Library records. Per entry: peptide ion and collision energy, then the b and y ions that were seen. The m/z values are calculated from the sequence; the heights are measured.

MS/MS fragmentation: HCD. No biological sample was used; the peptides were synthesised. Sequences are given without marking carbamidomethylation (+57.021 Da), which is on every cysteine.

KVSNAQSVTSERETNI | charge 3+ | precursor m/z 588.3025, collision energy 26
132.102 31 y1
228.171 4 b2
246.145 19 y2
250.645 3 b5^2+
314.674 10 b6^2+
315.203 2 b3
347.193 3 y3
358.190 26 b7^2+
407.725 4 b8^2+
424.709 3 y7^2+
429.246 6 b4
458.248 29 b9^2+
475.233 14 y8^2+
476.235 2 y4
500.283 10 b5
501.764 1 b10^2+
524.767 1 y9^2+
566.286 1 b11^2+
568.283 1 y10^2+
628.341 20 b6
632.336 9 y5
644.336 8 b12^2+
708.857 14 b13^2+
715.373 45 b7
759.381 39 b14^2+
761.379 15 y6
814.442 27 b8
816.403 100 b15^2+
817.903 17 y15^2+
848.411 45 y7
915.489 4 b9
949.458 84 y8
1048.527 4 y9
1135.559 6 y10

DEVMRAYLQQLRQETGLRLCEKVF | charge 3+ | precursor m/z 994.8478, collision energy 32
197.128 22 y3^2+
245.077 97 b2
265.155 20 y2
344.145 71 b3
393.250 27 y3
631.287 29 b5
752.390 71 b12^2+
818.435 28 y13^2+
880.941 100 b14^2+
931.465 33 b15^2+
951.508 32 y7
1059.578 29 y17^2+
1106.530 26 b9
1121.614 27 y9
1141.110 52 y18^2+
1176.628 100 y19^2+
1351.704 33 y11

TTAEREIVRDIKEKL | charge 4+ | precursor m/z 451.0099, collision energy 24
132.102 1 y1
203.103 9 b2
259.171 1 y4^2+
260.197 1 y2
315.713 17 y5^2+
371.905 1 y9^3+
389.239 1 y3
391.207 1 b10^3+
450.743 1 b8^2+
466.952 1 y11^3+
500.811 1 y8^2+
509.967 5 y12^3+
517.334 2 y4
528.793 1 b9^2+
533.646 100 y13^3+
557.313 3 b14^3+
567.328 56 y14^3+
586.307 17 b10^2+
621.874 1 y10^2+
630.419 1 y5
688.326 1 b6
771.418 1 b13^2+

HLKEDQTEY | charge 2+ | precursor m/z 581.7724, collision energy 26
182.081 10 y1
251.150 9 b2
311.124 6 y2
312.161 2 b5^2+
412.171 5 y3
426.714 10 b7^2+
491.235 100 b8^2+
508.288 2 b4
540.230 2 y4
623.315 11 b5
751.373 18 b6
852.421 20 b7
912.395 9 y7
981.464 13 b8
1025.479 13 y8

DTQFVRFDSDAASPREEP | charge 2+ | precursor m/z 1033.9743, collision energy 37
116.071 13 y1
217.082 15 b2
345.140 46 b3
492.209 30 b4
530.257 6 y4
591.277 6 b5
627.310 30 y5
714.342 14 y6
738.839 4 y13^2+
747.378 10 b6
785.379 10 y7
788.374 6 y14^2+
847.400 17 b15^2+
856.416 100 y8
861.908 6 y15^2+
894.447 15 b7
911.921 9 b16^2+
971.443 8 y9
976.443 97 b17^2+
976.461 97 y17^2+
1009.474 51 b8
1058.475 58 y10
1096.506 23 b9
1173.502 16 y11
1211.533 69 b10
1282.570 12 b11
1320.570 18 y12
1353.607 10 b12
1440.639 18 b13

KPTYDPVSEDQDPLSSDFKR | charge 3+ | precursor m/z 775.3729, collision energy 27
175.119 8 y1
225.645 1 y3^2+
226.155 10 b2
303.214 2 y2
326.674 1 y5^2+
327.203 1 b3
351.676 2 b6^2+
370.190 4 y6^2+
401.211 1 b7^2+
426.732 2 y7^2+
444.727 1 b8^2+
450.282 7 y3
475.259 100 y8^2+
490.266 5 b4
509.248 1 b9^2+
532.772 12 y9^2+
565.309 3 y4
566.761 5 b10^2+
596.801 8 y10^2+
605.293 23 b5
630.791 5 b11^2+
652.341 13 y5
654.315 5 y11^2+
688.304 13 b12^2+
702.346 4 b6
718.836 2 y12^2+
736.831 4 b13^2+
739.373 35 y6
762.352 6 y13^2+
793.373 1 b14^2+
801.414 24 b7
836.889 1 b15^2+
852.457 10 y7
860.413 14 y15^2+
888.446 7 b8
917.926 3 y16^2+
949.510 52 y8
999.458 3 y17^2+
1017.489 8 b9
1049.982 5 y18^2+
1064.537 12 y9
1098.508 8 y19^2+
1132.516 9 b10
1192.596 2 y10
1260.574 3 b11
1307.623 2 y11
1375.601 19 b12
1523.697 2 y13

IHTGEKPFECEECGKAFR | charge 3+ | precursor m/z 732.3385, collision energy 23
251.150 48 b2
352.198 9 b3
393.224 3 y3
498.732 3 y8^2+
538.262 3 b5
578.341 4 y5
578.747 5 y9^2+
664.801 2 b11^2+
666.357 6 b6
729.322 5 b12^2+
738.372 3 y6
765.329 12 y12^2+
809.337 4 b13^2+
829.377 10 y13^2+
837.848 6 b14^2+
867.414 4 y7
901.895 3 b15^2+
922.409 20 y15^2+
972.933 100 y16^2+
1010.948 2 b17^2+
1041.462 3 y17^2+
1156.487 3 y9
1529.651 3 y12

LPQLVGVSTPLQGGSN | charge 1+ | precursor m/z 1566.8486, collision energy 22
551.355 11 b5
608.377 5 b6
672.331 92 y7
707.445 75 b7
773.379 24 y8
794.477 18 b8
860.411 48 y9
895.525 71 b9
959.479 13 y10
1016.501 100 y11
1105.662 29 b11
1115.569 21 y12
1228.653 19 y13
1233.720 66 b12
1290.742 20 b13
1347.763 12 b14
1356.712 29 y14
1434.795 29 b15

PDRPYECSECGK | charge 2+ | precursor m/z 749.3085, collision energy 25
147.113 3 y1
204.134 18 y2
364.165 33 y3
369.188 23 b3
567.730 5 b9^2+
643.269 100 y10^2+
647.745 12 b10^2+
676.256 5 b11^2+
758.347 13 b6
869.313 5 y7
918.377 4 b7
1129.429 24 y9
1134.452 35 b9
1294.483 16 b10
1351.504 16 b11

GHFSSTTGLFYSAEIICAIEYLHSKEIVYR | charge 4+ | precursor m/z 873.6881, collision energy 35
175.119 59 y1
195.088 31 b2
338.182 11 y2
340.192 14 y5^2+
342.156 16 b3
516.285 16 y8^2+
654.359 17 y10^2+
679.377 15 y5
775.337 43 b8
807.472 16 y6
810.941 16 y13^2+
888.421 100 b9
890.956 56 y14^2+
894.504 54 y7
947.498 66 y15^2+
1004.040 33 y16^2+
1031.563 68 y8
1035.489 47 b10
1068.562 20 y17^2+
1104.080 24 y18^2+
1144.647 28 y9
1147.596 21 y19^2+
1307.711 23 y10
1436.753 37 y11

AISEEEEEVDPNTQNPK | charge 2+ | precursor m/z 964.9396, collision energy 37
147.113 7 y1
185.128 22 b2
244.166 30 y2
272.160 9 b3
358.208 26 y3
401.203 4 b4
457.222 1 y8^2+
486.267 9 y4
530.246 3 b5
587.315 13 y5
659.288 2 b6
701.358 5 y6
788.331 2 b7
798.410 100 y7
913.437 22 y8
917.373 1 b8
1012.506 10 y9
1141.548 6 y10
1270.591 5 y11
1399.634 2 y12
1528.676 1 y13